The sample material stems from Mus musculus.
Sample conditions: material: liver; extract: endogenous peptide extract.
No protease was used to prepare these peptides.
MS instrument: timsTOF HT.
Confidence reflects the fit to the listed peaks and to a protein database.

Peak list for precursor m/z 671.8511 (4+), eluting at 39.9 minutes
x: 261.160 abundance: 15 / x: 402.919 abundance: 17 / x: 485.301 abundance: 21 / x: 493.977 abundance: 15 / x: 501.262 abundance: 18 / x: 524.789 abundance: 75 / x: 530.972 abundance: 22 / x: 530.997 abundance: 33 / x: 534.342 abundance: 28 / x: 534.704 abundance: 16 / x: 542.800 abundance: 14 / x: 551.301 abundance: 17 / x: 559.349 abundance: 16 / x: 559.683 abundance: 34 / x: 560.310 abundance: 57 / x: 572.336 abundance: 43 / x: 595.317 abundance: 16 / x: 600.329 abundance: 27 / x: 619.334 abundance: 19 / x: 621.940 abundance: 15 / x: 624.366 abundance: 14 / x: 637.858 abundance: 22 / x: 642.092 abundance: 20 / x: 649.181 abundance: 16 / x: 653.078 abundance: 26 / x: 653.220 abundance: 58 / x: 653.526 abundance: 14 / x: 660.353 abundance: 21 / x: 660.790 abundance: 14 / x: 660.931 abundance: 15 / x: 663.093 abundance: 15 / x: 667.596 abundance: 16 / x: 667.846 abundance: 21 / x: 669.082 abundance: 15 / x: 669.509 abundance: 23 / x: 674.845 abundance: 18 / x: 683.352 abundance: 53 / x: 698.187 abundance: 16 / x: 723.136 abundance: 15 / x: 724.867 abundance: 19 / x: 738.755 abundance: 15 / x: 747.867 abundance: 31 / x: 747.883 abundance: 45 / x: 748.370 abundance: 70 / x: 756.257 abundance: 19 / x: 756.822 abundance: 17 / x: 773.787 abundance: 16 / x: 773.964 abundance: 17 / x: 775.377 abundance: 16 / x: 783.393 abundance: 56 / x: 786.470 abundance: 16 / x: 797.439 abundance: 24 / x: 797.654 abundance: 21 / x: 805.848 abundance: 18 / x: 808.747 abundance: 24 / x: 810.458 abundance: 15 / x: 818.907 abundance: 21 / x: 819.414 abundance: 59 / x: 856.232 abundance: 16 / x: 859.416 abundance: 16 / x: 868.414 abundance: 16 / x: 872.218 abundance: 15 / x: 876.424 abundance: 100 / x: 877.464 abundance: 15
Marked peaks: 683.352 -> y11^2+, 747.867 -> y12^2+ +E, 783.393 -> y13^2+ +A, 818.907 -> y14^2+ +A, 876.424 -> y15^2+ +D, 808.747 -> y21^3+, 261.160 -> b2 +FI, 524.789 -> b9^2+, 560.310 -> b10^2+ +A, 660.353 -> b12^2+ +AE, 724.867 -> b13^2+ +E, 674.845 -> y11-NH3^2+, 551.301 -> b10-H2O^2+, 667.596 -> p-NH3^4+, 667.846 -> p-NH3^4+ isotope
Best match: FIKKDSTLDAAEEIFRAWNSQKS
Estimated probability: 0.90
Modified residues: none | Chemical formula: C120H186N32O38 | Theoretical neutral mass: 2683.3606 Da | Precursor mass error: +5.5 ppm | Backbone bonds with an ion: 7 of 22 | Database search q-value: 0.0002 | Protein match: Kynurenine--oxoglutarate transaminase 3 (Kyat3, Q71RI9) | Observed mass: 2683.375 Da